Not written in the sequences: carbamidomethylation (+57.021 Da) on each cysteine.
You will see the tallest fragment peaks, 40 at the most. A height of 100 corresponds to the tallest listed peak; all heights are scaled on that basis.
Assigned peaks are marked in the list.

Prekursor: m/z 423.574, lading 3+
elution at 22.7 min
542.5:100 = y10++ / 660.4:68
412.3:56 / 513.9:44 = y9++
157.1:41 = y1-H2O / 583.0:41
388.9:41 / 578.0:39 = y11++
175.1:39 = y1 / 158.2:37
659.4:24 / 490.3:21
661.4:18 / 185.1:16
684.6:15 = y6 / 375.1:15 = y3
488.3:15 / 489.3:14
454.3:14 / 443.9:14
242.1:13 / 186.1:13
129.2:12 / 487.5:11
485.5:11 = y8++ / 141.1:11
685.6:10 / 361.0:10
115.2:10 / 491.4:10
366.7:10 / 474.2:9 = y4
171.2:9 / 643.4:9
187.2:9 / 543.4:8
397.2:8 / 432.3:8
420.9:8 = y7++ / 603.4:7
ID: NAGGERPLVTVR
Match probability: 0.99
Chemical formula: C53H93N19O17
Monoisotopic mass: 1267.6997 Da
Explained intensity: 37%
Backbone bonds with an ion: 9 of 11
From protein: Uncharacterized protein (BK022_03240, A0A1S1PB00)
Organism: Methylorubrum extorquens
Stretches of unproven order: P7-L8, T10-V11

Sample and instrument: In terms of species, the sample is from Methylorubrum extorquens PA1. Conditions of this sample: strain: PA1; material: bacterial cells; setting: in planta (Arabidopsis thaliana phyllosphere). Protease: trypsin. Measured on Orbitrap Fusion (HCD). Expect fragment mass errors of up to 0.5 m/z.